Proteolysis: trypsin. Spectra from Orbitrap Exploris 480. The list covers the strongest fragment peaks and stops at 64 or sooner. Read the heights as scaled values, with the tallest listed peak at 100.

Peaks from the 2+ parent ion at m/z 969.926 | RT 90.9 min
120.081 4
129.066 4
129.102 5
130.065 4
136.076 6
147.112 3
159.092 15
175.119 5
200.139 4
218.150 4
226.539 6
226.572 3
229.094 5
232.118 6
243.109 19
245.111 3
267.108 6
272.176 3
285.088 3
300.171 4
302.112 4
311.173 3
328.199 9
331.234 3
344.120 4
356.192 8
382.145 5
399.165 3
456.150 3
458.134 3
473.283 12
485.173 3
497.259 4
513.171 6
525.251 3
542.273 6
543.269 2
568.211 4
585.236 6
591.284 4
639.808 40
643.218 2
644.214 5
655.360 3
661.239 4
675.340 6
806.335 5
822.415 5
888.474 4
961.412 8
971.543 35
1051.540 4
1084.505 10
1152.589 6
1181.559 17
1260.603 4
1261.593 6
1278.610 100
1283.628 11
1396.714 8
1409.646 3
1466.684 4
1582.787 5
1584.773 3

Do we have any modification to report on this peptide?
Negative.

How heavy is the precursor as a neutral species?
Neutral mass = 2 × (m/z − 1.00728) = 1937.837 Da.

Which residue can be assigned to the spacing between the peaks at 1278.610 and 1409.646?
The difference is 131.036, which corresponds to methionine (M), residue mass 131.040.

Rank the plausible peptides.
{"WDGNGMPPDFFSDINAR": 0.99}

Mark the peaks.
imm(F) at 120.081 | imm(W) at 159.092 | y1 at 175.119 | int. GNG at 229.094 | b2 at 302.112 | int. DGNG at 344.120 | b4-NH3 at 456.150 | y4 at 473.283 | b5-NH3 at 513.171 | y10++ at 591.284 | y11++ at 639.808 | b6-NH3 at 644.214 | b6 at 661.239 | y6 at 675.340 | y7 at 822.415 | p-NH3++ at 961.412 | y9 at 1084.505 | y10 at 1181.559 | y11-H2O at 1260.603 | y11-NH3 at 1261.593 | y11 at 1278.610 | y12 at 1409.646 | y13 at 1466.684
Looks chimeric with: GANIWIMTYNENSILAK, charge 2, m/z 969.49; its peaks: b2 at 129.066 | y1 at 147.112 | y2 at 218.150 | b3 at 243.109 | y3 at 331.234 | b4 at 356.192 | b5 at 542.273 | b6 at 655.360 | y8 at 888.474 | y9 at 1051.540 | y10 at 1152.589 | y11 at 1283.628 | y12 at 1396.714 | y13 at 1582.787